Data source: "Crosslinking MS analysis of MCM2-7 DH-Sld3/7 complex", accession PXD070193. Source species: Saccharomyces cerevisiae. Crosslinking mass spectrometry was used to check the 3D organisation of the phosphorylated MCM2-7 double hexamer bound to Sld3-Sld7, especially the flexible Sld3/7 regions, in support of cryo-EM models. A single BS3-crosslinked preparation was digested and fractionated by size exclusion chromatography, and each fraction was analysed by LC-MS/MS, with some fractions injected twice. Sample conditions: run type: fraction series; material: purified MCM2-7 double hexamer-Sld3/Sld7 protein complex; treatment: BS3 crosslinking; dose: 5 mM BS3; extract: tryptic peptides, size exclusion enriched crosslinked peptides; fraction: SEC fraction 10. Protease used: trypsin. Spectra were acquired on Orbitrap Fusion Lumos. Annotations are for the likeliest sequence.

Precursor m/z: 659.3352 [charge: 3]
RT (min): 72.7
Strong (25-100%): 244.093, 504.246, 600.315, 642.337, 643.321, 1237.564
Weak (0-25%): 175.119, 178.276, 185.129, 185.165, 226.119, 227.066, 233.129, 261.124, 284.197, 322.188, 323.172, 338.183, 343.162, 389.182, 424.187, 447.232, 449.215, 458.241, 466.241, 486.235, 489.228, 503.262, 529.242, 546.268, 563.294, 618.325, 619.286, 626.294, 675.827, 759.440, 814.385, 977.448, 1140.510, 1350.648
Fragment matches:
m/z 175.119: y1
m/z 226.119: y3++
m/z 227.066: b2-NH3
m/z 244.093: b2
m/z 284.197: internal VIA
m/z 322.188: y2
m/z 343.162: b3
m/z 424.187: internal PYY
m/z 489.228: y7++
m/z 619.286: y9++
m/z 675.827: y10++
m/z 814.385: y6
m/z 977.448: y7
m/z 1140.510: y8
m/z 1237.564: y9
m/z 1350.648: y10
Rank 1: DQVIAVLPYYPHEEFR
Confidence in the match: 0.99
Also possible: nothing close
Modified residues: none; Elemental formula: C93H134N22O26; Calculated monoisotopic mass: 1974.9840 Da; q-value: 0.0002; Protein match: Cell division control protein 7 (CDC7, P06243); Protein positions: 114-129; Species: Saccharomyces cerevisiae